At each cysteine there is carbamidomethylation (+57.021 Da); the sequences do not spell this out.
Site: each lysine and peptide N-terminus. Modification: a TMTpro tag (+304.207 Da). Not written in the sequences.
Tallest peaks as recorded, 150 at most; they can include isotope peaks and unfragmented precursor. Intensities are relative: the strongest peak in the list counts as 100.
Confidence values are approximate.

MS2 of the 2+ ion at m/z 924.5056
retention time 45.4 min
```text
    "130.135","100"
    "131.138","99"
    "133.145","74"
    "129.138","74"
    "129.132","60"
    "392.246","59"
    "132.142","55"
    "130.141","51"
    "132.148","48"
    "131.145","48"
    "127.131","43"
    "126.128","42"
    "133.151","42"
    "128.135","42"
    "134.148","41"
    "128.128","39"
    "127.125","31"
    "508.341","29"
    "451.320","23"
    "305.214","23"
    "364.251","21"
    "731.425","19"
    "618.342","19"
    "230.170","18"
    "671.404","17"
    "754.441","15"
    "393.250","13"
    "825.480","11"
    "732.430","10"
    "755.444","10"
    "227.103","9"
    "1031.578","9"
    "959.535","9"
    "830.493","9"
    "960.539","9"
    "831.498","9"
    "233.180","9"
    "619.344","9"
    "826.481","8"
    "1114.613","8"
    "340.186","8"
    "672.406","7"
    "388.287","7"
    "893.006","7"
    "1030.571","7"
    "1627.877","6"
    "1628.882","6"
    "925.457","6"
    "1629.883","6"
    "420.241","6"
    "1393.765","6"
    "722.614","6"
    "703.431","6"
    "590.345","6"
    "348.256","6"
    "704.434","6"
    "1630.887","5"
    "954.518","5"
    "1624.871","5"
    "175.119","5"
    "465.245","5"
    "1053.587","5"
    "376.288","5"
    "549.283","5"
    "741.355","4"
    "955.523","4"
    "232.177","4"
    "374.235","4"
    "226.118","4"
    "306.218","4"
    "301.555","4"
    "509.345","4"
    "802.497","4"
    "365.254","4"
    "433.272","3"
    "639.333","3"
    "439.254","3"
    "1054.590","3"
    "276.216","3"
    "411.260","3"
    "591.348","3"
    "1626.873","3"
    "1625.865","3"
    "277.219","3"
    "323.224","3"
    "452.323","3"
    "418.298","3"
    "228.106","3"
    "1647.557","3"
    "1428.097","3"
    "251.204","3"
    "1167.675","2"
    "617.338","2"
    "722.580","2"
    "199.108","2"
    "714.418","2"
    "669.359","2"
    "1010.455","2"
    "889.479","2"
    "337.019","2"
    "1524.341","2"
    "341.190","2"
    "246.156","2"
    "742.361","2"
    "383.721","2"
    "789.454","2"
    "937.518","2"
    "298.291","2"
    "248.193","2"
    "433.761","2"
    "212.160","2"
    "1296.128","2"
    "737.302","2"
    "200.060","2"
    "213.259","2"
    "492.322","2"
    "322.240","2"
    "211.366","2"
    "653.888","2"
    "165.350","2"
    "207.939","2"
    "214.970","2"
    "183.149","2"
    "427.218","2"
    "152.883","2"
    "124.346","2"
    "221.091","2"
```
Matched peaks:
- 451.32: y1
- 508.34: y2
- 671.40: y3
- 889.48: y5
- 392.25: b1
- 618.34: b3
- 731.43: b4
- 830.49: b5
- 959.54: b6
- 1030.57: b7
- 754.44: y4-64
- 825.48: y5-64
- 954.52: y6-64
- 1053.59: y7-64
- 364.25: a1
- 590.35: a3
- 703.43: a4
- 802.50: a5
- 199.11: internal PE-28
- 221.09: internal YG
- 227.10: internal PE
- 340.19: internal PEL
- 439.25: internal PELV
- 639.33: internal PELVEA
- 305.21: intact tag
- 126.13: reporter
- 127.13: reporter
- 127.13: reporter
- 128.13: reporter
- 128.14: reporter
- 129.13: reporter
- 129.14: reporter
- 130.14: reporter
- 130.14: reporter
- 131.14: reporter
- 131.15: reporter
- 132.14: reporter
- 132.15: reporter
- 133.15: reporter
- 133.15: reporter
- 134.15: reporter
- 228.11: internal PE 13C
- 306.22: intact tag 13C
- 341.19: internal PEL 13C
- 365.25: a1 13C
- 393.25: b1 13C
- 452.32: y1 13C
- 509.35: y2 13C
- 591.35: a3 13C
- 619.34: b3 13C
- 672.41: y3 13C
- 732.43: b4 13C
- 755.44: y4-64 13C
- 826.48: y5-64 13C
- 831.50: b5 13C
- 955.52: y6-64 13C
- 960.54: b6 13C
- 1054.59: y7-64 13C
Call: SPELVEAM[Oxidation]YGK (99%)
Mods: oxidation on M8; Elemental formula: C70[13C]14H136N14[15N]4O25S; Mass error: -1.6 ppm; Share of listed intensity explained: 83%; Backbone bonds with an ion: 9 of 10; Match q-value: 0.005; Protein match: Ataxin-10 (Atxn10, Q9ER24); Protein positions: 227-237; Observed mass: 1846.997 Da

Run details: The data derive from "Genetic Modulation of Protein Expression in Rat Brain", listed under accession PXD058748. The sample was sourced from Rattus norvegicus. Conditions of this sample: material: whole brain. The proteins were cleaved with trypsin. Instrument = Orbitrap Fusion; fragmentation = HCD.